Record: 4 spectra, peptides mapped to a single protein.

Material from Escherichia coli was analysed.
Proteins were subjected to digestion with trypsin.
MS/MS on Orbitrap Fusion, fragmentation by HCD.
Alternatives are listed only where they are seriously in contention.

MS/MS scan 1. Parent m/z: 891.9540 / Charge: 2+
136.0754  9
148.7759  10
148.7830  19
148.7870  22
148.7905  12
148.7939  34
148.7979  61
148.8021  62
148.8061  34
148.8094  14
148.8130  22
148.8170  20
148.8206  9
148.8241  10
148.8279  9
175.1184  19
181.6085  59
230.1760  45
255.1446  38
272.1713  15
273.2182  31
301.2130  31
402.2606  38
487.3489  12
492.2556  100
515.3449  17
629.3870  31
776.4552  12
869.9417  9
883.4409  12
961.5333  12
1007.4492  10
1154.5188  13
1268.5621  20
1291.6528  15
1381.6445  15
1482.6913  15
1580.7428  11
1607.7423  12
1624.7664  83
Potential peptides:
- (tmt)-ATLNFNATGGDGYPR (confidence 99%)
What each peak is: 175.1184 is y1, 272.1713 is y2, 492.2556 is y4, 1007.4492 is y10, 1154.5188 is y11, 1268.5621 is y12, 1381.6445 is y13, 1482.6913 is y14, 301.2130 is b1, 402.2606 is b2, 515.3449 is b3, 629.3870 is b4, 776.4552 is b5, 961.5333 is b7, 1291.6528 is b11, 255.1446 is y2-NH3, 487.3489 is a3, 883.4409 is p-NH3++, 136.0754 is Imm-Y

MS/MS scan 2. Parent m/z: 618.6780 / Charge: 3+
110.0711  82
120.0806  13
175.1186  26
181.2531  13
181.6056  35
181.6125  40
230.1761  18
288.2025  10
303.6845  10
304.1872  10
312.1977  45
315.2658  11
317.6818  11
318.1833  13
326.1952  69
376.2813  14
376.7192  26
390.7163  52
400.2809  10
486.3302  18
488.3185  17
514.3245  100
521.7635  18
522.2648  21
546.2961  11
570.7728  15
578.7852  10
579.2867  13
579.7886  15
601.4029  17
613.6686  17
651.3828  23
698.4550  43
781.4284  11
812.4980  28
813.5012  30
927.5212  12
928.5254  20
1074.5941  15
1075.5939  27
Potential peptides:
- (tmt)-IGNHEFDNPLTVLR (confidence 99%)
What each peak is: 175.1186 is y1, 288.2025 is y2, 488.3185 is y4, 601.4029 is y5, 698.4550 is y6, 812.4980 is y7, 927.5212 is y8, 1074.5941 is y9, 400.2809 is b2, 514.3245 is b3, 651.3828 is b4, 326.1952 is b4++, 390.7163 is b5++, 521.7635 is b7++, 578.7852 is b8++, 317.6818 is b4-NH3++, 486.3302 is a3, 110.0711 is Imm-H, 120.0806 is Imm-F, 522.2648 is b7++ isotope, 579.2867 is b8++ isotope, 579.7886 is b8++ 2nd isotope, 813.5012 is y7 isotope

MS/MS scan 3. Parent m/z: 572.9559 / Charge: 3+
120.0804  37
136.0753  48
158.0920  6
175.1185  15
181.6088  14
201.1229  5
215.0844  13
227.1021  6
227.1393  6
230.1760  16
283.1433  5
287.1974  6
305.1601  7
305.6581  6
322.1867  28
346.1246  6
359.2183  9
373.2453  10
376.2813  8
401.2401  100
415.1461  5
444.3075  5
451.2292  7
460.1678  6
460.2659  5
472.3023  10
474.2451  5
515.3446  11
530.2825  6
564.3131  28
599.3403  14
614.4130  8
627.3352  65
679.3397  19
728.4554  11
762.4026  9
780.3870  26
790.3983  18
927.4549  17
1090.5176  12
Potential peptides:
- (tmt)-GNPEYFTDIEFR (confidence 99%)
What each peak is: 175.1185 is y1, 322.1867 is y2, 451.2292 is y3, 564.3131 is y4, 679.3397 is y5, 780.3870 is y6, 927.4549 is y7, 1090.5176 is y8, 627.3352 is b4, 790.3983 is b5, 158.0920 is y1-NH3, 305.1601 is y2-NH3, 227.1021 is PE internal, 120.0804 is Imm-F, 136.0753 is Imm-Y

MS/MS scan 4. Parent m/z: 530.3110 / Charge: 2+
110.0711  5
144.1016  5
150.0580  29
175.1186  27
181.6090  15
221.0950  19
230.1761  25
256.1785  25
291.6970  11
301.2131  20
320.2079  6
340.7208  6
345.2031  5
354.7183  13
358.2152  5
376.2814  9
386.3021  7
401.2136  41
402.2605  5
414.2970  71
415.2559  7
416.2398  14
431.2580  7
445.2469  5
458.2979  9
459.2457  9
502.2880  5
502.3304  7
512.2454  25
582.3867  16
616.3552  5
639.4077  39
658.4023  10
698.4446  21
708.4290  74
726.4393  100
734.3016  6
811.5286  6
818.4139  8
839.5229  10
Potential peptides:
- (tmt)-ALPAGSLAM (confidence 99%)
What each peak is: 150.0580 is y1, 221.0950 is y2, 301.2131 is b1, 414.2970 is b2, 582.3867 is b4, 639.4077 is b5, 726.4393 is b6, 839.5229 is b7, 708.4290 is b6-H2O, 386.3021 is a2, 698.4446 is a6, 811.5286 is a7

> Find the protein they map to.
Protein UshA (ushA, P07024).

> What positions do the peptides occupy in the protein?
IGNHEFDNPLTVLR (114-127), GNPEYFTDIEFR (179-190), ALPAGSLAM (239-247), ATLNFNATGGDGYPR (494-508).

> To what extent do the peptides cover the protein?
They cover 50 of 550 residues (9%).